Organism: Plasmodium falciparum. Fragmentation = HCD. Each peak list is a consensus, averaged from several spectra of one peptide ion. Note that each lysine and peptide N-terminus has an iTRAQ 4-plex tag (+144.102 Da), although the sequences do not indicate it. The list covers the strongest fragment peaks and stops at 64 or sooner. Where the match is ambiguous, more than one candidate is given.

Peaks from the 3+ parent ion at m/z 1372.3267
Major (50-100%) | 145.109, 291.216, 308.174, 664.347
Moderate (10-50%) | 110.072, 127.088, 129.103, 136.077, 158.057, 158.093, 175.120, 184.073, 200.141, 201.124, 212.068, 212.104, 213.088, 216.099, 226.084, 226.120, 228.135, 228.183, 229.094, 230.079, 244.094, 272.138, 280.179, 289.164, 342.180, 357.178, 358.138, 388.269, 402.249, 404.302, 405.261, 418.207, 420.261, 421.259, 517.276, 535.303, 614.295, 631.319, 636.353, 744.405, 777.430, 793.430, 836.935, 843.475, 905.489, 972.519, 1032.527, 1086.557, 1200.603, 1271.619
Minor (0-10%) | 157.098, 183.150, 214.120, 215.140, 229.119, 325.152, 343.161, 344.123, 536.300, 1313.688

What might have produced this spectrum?
YINEIQHNDKELYDMSYENNLNNEVLNVENR (99%)

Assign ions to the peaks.
664.347: b4, 145.109: cleaved tag, 308.174: b1, 289.164: y2, 136.077: imm Y, 175.120: y1, 631.319: y5, 744.405: y6, 110.072: imm H, 535.303: b3, 229.094: int. NN, 777.430: b5, 1200.603: y10, 244.094: int. NE, 228.135: int. IN, 421.259: b2, 1032.527: b14^2+, 836.935: b11^2+, 843.475: y7, 230.079: int. ND, 200.141: int. IN-28, 280.179: a1, 905.489: b6, 517.276: y4, 418.207: y3, 636.353: a4, 402.249: int. KE, 216.099: int. NE-28, 342.180: int. NNL, 226.084: int. NE-18, 614.295: y5-17, 1086.557: y9, 358.138: int. ENN, 158.093: y1-17, 1271.619: b9, 201.124: int. EV-28, 357.178: int. INE, 272.138: y2-17, 972.519: y8, 343.161: int. NEV, 214.120: int. NV, 1313.688: y11, 229.119: int. EV, 325.152: int. NEV-18, 536.300: b3 M+1

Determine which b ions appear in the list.
b1, b2, b3, b4, b5, b6, b9, b11 and b14.

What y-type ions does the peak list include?
y1, y2, y3, y4, y5, y6, y7, y8, y9, y10 and y11.

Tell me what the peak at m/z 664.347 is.
mz=664.347; ion=b4; description=the first 4 residues (YINE), charge 1+